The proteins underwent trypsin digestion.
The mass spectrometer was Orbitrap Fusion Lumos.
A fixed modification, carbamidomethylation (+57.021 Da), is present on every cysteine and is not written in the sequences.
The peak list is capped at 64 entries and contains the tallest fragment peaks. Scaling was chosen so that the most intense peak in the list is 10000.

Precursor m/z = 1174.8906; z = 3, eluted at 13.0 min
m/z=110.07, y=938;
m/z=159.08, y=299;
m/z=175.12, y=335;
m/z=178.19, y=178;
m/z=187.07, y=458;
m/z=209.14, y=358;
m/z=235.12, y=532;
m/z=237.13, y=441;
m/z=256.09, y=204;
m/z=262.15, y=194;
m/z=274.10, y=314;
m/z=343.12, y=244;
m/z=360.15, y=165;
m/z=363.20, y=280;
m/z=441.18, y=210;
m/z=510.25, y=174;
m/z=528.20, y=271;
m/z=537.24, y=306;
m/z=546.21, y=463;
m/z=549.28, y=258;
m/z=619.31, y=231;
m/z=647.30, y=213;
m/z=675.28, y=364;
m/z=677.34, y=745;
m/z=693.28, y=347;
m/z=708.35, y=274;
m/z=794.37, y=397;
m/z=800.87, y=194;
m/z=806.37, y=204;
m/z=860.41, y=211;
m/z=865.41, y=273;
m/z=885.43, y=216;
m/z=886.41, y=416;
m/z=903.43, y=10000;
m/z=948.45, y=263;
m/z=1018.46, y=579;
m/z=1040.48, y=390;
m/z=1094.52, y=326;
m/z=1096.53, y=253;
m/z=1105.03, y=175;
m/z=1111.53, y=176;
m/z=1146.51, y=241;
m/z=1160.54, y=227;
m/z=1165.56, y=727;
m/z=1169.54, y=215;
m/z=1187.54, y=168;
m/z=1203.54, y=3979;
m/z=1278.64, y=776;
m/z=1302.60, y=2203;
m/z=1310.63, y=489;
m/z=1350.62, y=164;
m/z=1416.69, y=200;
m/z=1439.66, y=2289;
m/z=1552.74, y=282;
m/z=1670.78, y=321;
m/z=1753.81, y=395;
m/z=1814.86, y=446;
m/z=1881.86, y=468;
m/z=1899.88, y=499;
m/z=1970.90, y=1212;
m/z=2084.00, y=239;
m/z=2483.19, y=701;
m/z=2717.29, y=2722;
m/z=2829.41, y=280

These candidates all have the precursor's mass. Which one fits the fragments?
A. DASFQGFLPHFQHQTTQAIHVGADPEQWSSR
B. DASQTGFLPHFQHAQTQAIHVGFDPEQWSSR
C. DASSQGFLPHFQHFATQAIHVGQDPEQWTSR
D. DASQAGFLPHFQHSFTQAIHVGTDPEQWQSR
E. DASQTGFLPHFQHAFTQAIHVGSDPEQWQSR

C (DASSQGFLPHFQHFATQAIHVGQDPEQWTSR).

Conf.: confident
Peak assignments: 903.43 is b9, 1203.54 is y10, 2717.29 is b25, 1439.66 is y12, 1302.60 is y11, 1970.90 is b18, 110.07 is H immonium, 677.34 is y5, 2483.19 is y21, 1018.46 is y8, 235.12 is PH internal, 1899.88 is b17, 1310.63 is b24^2+, 1881.86 is b17-H2O, 546.21 is b6, 187.07 is b2, 237.13 is HV internal, 886.41 is b16^2+, 1753.81 is b16-H2O, 1040.48 is b10, 675.28 is b7-H2O, 209.14 is HV-CO internal, 693.28 is b7, 175.12 is y1, 1670.78 is b15, 274.10 is b3, 159.08 is a2, 1552.74 is y13, 363.20 is y3, 528.20 is b6-H2O, 549.28 is y4, 343.12 is b4-H2O, 1146.51 is y9, 2084.00 is b19, 885.43 is y7-H2O, 1169.54 is b11-H2O, 647.30 is PHFQH internal, 256.09 is b3-H2O, 806.37 is b8, 262.15 is y2, 1187.54 is b11, 360.15 is SSQG internal, 1350.62 is b25-NH3^2+